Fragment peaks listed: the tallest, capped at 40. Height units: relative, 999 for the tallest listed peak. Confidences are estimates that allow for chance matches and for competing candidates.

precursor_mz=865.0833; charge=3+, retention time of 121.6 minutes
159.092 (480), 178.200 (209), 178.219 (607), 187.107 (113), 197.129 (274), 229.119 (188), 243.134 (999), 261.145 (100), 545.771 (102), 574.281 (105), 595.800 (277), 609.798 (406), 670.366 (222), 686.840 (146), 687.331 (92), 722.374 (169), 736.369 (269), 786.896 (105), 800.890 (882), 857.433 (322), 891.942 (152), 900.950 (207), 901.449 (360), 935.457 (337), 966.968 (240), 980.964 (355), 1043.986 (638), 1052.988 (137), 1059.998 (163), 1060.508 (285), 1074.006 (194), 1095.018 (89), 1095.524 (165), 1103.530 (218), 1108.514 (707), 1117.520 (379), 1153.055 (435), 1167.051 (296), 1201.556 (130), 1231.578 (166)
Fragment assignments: y_2-H2O at 243.134 | b_14++ at 800.890 | b_19-H2O++ at 1108.514 | imm W at 159.092 | b_10++ at 609.798 | b_19++ at 1117.520 | b_16++ isotope at 901.449 | b_17++ at 980.964 | b_15++ at 857.433 | b_20++ at 1167.051 | b_13++ at 736.369 | b_5 at 670.366 | b_16++ at 900.950 | b_18++ at 1074.006 | internal-LD at 229.119 | b_21++ at 1231.578 | b_16-H2O++ at 891.942 | b_12++ at 686.840 | b_10-NH3 at 1201.556 | internal-SV at 187.107 | b_9++ at 574.281 | b_8++ at 545.771 | y_2 at 261.145
Match: ERRLDYQEGAPGVEISC[+57.0215]WSVEL [firm]
Modified residues: carbamidomethylation on C17
Precursor error: +0.1 ppm
Share of listed intensity explained: 62%
Bond coverage: 14 of 21
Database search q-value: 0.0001
Measured neutral mass: 2592.228 Da
Residues the ladder does not order: E1-D5, Y6-E8, P11-G12

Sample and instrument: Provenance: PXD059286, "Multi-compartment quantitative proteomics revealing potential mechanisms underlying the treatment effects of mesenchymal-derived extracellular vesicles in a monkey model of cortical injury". Source organism: Macaca mulatta. Conditions of this sample: material: depleted plasma; health: cortical injury of primary motor cortex; time: 14 days after injury (before second infusion). Protease for the digest: trypsin. Mass spectrometer: Orbitrap Fusion Lumos. Fragmentation method: HCD.